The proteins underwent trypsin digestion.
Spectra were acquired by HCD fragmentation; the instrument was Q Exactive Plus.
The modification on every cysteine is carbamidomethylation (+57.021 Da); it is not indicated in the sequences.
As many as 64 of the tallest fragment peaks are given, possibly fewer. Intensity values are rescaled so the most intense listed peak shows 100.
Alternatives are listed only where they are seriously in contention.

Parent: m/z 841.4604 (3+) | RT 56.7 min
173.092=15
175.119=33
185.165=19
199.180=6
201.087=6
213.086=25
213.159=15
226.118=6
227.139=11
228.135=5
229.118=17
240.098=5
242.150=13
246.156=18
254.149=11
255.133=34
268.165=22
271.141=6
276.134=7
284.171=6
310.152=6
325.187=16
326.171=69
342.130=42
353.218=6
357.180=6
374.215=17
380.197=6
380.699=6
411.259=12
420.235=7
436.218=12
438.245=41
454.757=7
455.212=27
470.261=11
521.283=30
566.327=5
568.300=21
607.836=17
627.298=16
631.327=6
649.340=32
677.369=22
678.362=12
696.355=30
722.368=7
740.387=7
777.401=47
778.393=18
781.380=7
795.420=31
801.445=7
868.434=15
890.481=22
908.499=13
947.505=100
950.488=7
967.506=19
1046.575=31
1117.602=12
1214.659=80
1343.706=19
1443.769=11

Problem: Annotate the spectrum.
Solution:
175.119: y1 +R
246.156: y2 +A
374.215: y3 +Q
521.283: y4 +F
649.340: y5 +Q
777.401: y6 +Q
890.481: y7 +L
947.505: y8 +G
1046.575: y9 +V
1117.602: y10 +A
1214.659: y11 +P
607.836: y11²⁺
1343.706: y12 +E
173.092: b2 +TA
627.298: b6
740.387: b7 +L
868.434: b8 +Q
967.506: b9 +V
722.368: b7-H2O
950.488: b9-NH3
242.150: a3
185.165: int(VI-CO)
213.086: int(PD)
213.159: int(VI)
228.135: int(QV)
229.118: int(VE)
268.165: int(PAV)
276.134: int(QF)
325.187: int(PAVG)
326.171: int(VEP)
342.130: int(PDE)
455.212: int(PDEL)
566.327: int(PAVGLQ)
568.300: int(PDELL)
696.355: int(PDELLQ)

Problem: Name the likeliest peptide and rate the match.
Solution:
#1 TAPDELLQVIVEPAVGLQQFQAR | 0.99

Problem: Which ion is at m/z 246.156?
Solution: m/z: 246.156 | Ion: y2 | Description: the last 2 residues (AR), charge 1+

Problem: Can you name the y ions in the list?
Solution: y1, y2, y3, y4, y5, y6, y7, y8, y9, y10, y11 and y12.